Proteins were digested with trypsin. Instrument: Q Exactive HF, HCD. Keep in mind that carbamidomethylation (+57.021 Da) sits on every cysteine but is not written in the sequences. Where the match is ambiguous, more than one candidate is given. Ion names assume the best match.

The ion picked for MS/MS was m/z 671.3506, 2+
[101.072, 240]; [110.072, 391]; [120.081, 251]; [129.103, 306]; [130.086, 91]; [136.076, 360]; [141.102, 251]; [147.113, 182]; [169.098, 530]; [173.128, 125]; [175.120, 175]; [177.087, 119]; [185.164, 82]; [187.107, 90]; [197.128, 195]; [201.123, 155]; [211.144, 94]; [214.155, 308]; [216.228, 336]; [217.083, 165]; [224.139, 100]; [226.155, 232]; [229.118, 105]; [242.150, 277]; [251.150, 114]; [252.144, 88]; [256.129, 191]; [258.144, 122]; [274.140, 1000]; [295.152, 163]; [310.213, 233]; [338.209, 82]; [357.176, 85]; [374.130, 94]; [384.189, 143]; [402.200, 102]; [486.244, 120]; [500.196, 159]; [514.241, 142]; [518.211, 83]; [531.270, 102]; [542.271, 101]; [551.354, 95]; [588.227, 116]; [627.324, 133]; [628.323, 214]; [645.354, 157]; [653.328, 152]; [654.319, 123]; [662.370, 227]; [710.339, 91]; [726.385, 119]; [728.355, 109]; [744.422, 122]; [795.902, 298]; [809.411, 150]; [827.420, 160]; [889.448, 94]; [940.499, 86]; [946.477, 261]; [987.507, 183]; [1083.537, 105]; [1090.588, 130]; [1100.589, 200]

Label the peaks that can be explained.
101.072 → Q immonium
177.087 → y2+
256.129 → y3-H2O+
274.140 → y3+
310.213 → int(PIV)
384.189 → y4-H2O+
402.200 → y4+
500.196 → b5-H2O+
518.211 → b5+
551.354 → int(PIVIQ)
710.339 → b7-H2O+
728.355 → b7+
809.411 → b8-H2O+
827.420 → b8+
940.499 → b9+

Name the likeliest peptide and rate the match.
EATDTPIVIQPAS, 0.99